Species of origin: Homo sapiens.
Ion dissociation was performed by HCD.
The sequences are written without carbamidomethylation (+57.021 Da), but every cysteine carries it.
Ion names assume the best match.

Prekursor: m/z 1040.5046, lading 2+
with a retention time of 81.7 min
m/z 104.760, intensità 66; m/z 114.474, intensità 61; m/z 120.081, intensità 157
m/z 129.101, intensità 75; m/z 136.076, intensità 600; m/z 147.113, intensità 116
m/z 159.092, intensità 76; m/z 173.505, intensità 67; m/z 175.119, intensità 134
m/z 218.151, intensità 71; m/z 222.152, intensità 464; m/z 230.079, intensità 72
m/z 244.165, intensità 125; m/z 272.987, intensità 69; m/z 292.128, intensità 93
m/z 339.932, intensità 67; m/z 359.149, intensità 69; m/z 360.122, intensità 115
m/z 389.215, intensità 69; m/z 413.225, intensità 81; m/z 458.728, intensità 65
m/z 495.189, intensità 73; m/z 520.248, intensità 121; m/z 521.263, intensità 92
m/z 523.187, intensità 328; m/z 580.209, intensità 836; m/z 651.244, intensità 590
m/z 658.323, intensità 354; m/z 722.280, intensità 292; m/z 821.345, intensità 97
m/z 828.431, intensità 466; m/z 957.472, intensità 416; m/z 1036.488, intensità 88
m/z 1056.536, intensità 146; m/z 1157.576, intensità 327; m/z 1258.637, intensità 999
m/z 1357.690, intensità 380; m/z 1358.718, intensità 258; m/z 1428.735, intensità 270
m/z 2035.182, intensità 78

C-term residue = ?
Arginine (R)

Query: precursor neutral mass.
First m/z − 1.00728, then × 2: 2078.995 Da.

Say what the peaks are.
136.076 immonium Y | 175.119 y1 | 292.128 int YGA | 413.225 y3 | 658.323 y6 | 828.431 y8 | 957.472 y9 | 1056.536 y10 | 1157.576 y11 | 1258.637 y12 | 1357.690 y13 | 1428.735 y14

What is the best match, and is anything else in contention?
CSLYGAAVTTVEGIGSTHTR, probability 90%

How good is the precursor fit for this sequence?
The m/z calculates to 1040.5100, so the error is -5.2 ppm.

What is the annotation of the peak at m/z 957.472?
m/z 957.472 represents y9, namely the last 9 residues (EGIGSTHTR), charge 1+.

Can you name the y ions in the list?
y1, y3, y6, y8, y9, y10, y11, y12, y13 and y14.

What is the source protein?
Aldehyde oxidase (AOX1, Q06278), residues 79 to 98.